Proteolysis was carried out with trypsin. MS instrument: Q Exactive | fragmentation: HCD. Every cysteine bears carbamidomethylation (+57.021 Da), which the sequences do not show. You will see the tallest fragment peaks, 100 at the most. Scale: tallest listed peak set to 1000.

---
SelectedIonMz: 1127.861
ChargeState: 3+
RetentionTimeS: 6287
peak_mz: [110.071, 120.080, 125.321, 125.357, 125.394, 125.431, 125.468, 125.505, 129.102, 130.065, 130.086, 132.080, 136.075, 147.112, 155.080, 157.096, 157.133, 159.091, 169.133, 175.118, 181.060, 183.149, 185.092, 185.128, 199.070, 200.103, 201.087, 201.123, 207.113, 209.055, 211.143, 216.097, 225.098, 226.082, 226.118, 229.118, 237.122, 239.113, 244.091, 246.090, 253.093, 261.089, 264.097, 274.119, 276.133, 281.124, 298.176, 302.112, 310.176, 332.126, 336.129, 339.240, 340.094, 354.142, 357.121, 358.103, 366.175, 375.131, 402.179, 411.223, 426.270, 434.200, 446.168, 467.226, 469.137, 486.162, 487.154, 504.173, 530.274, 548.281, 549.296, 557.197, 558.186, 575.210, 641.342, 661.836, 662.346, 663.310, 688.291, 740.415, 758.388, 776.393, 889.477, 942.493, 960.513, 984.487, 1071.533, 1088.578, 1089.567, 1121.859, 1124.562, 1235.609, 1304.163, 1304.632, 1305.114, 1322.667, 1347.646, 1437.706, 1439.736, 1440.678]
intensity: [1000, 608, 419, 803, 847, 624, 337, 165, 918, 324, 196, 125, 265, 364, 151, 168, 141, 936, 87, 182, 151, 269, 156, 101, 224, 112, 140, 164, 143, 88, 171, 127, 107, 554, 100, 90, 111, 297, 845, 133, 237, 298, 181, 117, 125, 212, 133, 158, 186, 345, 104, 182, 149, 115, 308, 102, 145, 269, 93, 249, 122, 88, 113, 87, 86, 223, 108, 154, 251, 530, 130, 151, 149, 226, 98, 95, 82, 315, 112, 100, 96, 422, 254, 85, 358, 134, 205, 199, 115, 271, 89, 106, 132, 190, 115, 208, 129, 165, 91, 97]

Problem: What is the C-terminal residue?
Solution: It is lysine (K).

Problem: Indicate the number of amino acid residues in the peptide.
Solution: Peptide length = 29 residues.

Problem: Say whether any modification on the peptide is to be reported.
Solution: None.

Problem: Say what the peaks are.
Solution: 147.112 = y1 +K; 310.176 = y2 +Y; 411.223 = y3 +T; 548.281 = y4 +H; 663.310 = y5 +D; 776.393 = y6 +L; 889.477 = y7 +I; 960.513 = y8 +A; 1088.578 = y9 +Q; 1322.667 = y11 +SF; 661.836 = y11^2; 1437.706 = y12 +D; 1347.646 = y23^2; 244.091 = b2 +EN; 375.131 = b3 +M; 504.173 = b4 +E; 575.210 = b5 +A; 688.291 = b6 +I; 129.102 = y1-H2O; 130.086 = y1-NH3; 530.274 = y4-H2O; 758.388 = y6-H2O; 942.493 = y8-H2O; 1071.533 = y9-NH3; 226.082 = b2-H2O; 357.121 = b3-H2O; 358.103 = b3-NH3; 486.162 = b4-H2O; 487.154 = b4-NH3; 557.197 = b5-H2O; 558.186 = b5-NH3; 216.097 = a2; 1121.859 = prec-H2O^3; 157.096 = internal SP-CO; 157.133 = internal AI-CO; 183.149 = internal PL-CO; 185.092 = internal SP; 185.128 = internal AI; 200.103 = internal QA; 201.087 = internal EA; 201.123 = internal IS; 211.143 = internal PL; 225.098 = internal DH-CO; 229.118 = internal VE; 239.113 = internal HT; 246.090 = internal NM; 253.093 = internal DH; 261.089 = internal ME; 274.119 = internal DW-CO; 276.133 = internal FQ; 298.176 = internal ISP; 302.112 = internal DW; 332.126 = internal MEA; 336.129 = internal DHT-H2O; 339.240 = internal PLK; 354.142 = internal DHT; 366.175 = internal LDH; 402.179 = internal HTY; 426.270 = internal SPLK; 434.200 = internal SFQA; 446.168 = internal NMEA; 467.226 = internal LDHT; 641.342 = internal PLKNGM; 110.071 = imm(H); 120.080 = imm(F); 136.075 = imm(Y); 159.091 = imm(W)

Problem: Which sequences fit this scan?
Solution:
#1 ENMEAISPLKNGMVEDWDSFQAILDHTYK, 0.99

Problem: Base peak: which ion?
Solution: Identity of m/z 110.071: imm(H) - the immonium ion of histidine.

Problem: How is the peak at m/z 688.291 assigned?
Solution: The peak at m/z 688.291 is the ion b6, which here means the first 6 residues (ENMEAI), charge 1+.

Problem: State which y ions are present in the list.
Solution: y1, y2, y3, y4, y5, y6, y7, y8, y9, y11, y12 and y23.

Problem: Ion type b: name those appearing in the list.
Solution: b2, b3, b4, b5 and b6.